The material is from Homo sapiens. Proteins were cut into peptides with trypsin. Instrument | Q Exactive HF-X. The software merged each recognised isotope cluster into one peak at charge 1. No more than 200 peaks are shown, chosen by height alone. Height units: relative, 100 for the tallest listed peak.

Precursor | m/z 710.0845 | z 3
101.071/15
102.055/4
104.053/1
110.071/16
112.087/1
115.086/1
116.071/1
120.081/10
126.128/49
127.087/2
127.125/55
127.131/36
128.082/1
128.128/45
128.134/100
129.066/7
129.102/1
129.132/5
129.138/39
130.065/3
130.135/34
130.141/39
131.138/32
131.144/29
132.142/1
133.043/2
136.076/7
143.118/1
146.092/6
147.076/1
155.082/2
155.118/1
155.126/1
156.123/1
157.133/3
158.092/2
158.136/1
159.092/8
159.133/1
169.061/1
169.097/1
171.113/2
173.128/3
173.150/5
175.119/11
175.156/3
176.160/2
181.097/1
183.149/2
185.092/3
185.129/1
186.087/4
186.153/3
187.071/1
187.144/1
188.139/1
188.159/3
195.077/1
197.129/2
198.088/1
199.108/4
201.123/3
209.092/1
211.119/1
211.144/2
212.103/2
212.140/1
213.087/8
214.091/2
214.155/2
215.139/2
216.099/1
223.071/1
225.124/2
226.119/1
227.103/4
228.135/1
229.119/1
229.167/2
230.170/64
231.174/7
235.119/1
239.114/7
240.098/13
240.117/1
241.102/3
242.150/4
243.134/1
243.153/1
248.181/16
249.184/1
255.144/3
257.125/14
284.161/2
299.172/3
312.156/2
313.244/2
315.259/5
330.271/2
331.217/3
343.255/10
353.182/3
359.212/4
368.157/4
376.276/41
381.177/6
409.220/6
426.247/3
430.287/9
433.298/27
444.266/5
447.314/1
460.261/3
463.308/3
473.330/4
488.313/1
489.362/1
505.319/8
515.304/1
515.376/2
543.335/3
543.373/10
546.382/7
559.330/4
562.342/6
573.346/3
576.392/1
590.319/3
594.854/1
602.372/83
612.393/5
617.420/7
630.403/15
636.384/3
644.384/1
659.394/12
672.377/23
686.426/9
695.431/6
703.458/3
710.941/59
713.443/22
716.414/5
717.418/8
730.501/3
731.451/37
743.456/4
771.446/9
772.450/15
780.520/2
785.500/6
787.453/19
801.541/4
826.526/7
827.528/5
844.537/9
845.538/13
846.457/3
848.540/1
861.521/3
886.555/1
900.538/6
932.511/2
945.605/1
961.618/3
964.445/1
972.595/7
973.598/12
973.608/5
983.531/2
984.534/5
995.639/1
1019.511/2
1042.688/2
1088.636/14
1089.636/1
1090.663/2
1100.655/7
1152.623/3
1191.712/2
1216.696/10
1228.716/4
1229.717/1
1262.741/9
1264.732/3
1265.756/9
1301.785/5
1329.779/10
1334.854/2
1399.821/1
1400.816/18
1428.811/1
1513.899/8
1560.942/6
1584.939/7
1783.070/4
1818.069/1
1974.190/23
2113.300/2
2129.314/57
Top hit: [+229.1629]-ISLSTLQQQLGQPEK[+229.1629]
Match probability: 98%
Modified residues: a TMT 6/10/11-plex tag on the N-terminus and a TMT 6/10/11-plex tag on K15
Theoretical neutral mass: 2127.2305 Da
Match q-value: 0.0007
Species: Homo sapiens
Measured neutral mass: 2127.232 Da
Peak labels: 128.134 -> reporter | 602.372 -> y3 | 230.170 -> tag ion | 127.125 -> reporter | 126.128 -> reporter | 128.128 -> reporter | 376.276 -> y1 | 130.141 -> reporter | 129.138 -> reporter | 731.451 -> b5 | 127.131 -> reporter | 130.135 -> reporter | 131.138 -> reporter | 131.144 -> reporter | 713.443 -> b5-H2O | 787.453 -> y5 | 101.071 -> imm(Q) | 630.403 -> b4 | 543.373 -> b3 | 343.255 -> b1 | 430.287 -> b2 | 844.537 -> b6 | 505.319 -> y2 | 972.595 -> b7 | 826.526 -> b6-H2O | 231.174 -> tag ion M+1 | 1100.655 -> b8 | 900.538 -> y6 | 129.132 -> reporter | 612.393 -> b4-H2O | 827.528 -> b6-H2O M+1 | 315.259 -> a1 | 1228.716 -> b9 | 102.055 -> imm(E) | 703.458 -> a5 | 299.172 -> internal-QLG | 515.376 -> a3 | 1229.717 -> b9 M+1 | 132.142 -> reporter M+1